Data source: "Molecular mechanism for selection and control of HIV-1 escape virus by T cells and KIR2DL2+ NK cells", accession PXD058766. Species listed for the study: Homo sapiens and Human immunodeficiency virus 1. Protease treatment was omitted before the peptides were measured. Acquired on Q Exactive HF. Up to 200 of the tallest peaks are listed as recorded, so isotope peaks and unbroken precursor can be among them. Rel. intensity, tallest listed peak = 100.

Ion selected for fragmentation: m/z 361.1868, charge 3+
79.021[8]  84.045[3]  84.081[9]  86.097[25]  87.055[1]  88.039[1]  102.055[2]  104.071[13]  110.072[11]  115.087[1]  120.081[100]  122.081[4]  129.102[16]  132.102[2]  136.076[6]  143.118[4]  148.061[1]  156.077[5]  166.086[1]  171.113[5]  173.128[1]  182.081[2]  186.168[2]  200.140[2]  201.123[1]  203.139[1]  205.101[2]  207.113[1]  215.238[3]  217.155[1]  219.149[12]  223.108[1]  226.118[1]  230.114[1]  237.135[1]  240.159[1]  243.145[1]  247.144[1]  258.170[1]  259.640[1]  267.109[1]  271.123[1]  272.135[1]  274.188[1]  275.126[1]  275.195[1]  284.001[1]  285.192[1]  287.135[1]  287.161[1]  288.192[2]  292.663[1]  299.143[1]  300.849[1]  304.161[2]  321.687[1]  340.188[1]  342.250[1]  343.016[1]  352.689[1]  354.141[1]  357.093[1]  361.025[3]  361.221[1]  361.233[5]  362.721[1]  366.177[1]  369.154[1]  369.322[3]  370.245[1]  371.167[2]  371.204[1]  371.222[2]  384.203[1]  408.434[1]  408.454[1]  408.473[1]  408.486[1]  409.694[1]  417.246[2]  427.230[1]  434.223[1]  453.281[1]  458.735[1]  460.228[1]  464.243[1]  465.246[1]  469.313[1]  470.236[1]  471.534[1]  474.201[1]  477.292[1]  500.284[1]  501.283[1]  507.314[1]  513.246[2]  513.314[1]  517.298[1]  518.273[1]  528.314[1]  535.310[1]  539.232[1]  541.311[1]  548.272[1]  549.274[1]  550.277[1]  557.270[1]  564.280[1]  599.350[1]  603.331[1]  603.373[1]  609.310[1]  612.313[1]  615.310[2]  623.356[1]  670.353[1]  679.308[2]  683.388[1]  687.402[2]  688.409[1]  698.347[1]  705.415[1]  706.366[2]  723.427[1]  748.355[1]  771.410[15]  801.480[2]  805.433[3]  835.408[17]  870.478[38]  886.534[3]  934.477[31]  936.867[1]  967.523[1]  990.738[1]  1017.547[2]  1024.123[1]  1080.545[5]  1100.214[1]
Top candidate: FVRDM(+15.99)IRE, probability 99%
Elemental formula: C46H76N14O14S
Theoretical neutral mass: 1080.5386 Da
Error: -0.0 ppm
Share of listed intensity explained: 51%
Source protein: Large ribosomal subunit protein eL36 (RPL36, Q9Y3U8)
Position in protein: 39-46
Precursor neutral mass: 1080.539 Da
Assignments:
Imm-E-18	84.05
Imm-L/I	86.10
Imm-D	88.04
Imm-E	102.06
Imm-F	120.08
y_1	148.06
a_2	219.15
b_2	247.14
b_4(2+)	259.64
int(RD)	272.14
y_2-17	287.14
y_2	304.16
int(VRD)	371.20
y_6-17(2+)	409.69
y_3	417.25
y_7-18(2+)	458.74
y_4-64	500.28
y_4-64 M+1	501.28
b_4	518.27
y_4	564.28
y_5-64	615.31
y_5	679.31
y_6-64	771.41
y_6	835.41
y_7-64	870.48